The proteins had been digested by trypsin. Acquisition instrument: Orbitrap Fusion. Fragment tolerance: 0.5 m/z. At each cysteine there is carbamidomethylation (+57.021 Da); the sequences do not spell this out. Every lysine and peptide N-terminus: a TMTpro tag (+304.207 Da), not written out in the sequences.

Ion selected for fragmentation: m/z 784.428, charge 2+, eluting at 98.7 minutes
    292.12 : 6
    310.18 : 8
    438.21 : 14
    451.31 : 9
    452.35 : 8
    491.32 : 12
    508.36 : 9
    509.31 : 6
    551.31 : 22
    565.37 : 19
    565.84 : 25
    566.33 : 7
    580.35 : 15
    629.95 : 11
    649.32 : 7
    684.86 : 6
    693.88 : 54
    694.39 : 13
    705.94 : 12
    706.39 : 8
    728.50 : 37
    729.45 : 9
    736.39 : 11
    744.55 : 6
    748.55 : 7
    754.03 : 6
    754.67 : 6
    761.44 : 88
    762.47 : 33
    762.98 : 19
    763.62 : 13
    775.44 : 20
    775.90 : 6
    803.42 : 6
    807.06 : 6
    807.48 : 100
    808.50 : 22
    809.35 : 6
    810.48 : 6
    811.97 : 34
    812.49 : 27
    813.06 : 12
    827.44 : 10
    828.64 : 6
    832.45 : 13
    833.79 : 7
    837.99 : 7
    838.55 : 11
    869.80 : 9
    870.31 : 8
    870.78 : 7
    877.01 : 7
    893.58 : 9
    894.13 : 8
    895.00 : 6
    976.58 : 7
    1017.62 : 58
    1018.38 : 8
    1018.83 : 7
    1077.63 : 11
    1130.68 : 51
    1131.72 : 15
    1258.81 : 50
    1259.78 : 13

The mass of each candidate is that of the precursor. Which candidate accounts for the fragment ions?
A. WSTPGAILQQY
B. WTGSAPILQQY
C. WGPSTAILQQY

Best fit: B
Matches among the b and y ions: 9 for A, 14 for B and 9 for C.

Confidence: confident
Annotated peaks: 310.18 y2, 438.21 y3, 551.31 y4, 761.44 y6, 832.45 y7, 976.58 y9, 1077.63 y10, 491.32 b1, 649.32 b3, 736.39 b4, 807.48 b5, 1017.62 b7, 1130.68 b8, 1258.81 b9, 292.12 y2-H2O, 775.44 p-H2O^2, 762.47 y6 iso1, 808.50 b5 iso1, 1131.72 b8 iso1, 1259.78 b9 iso1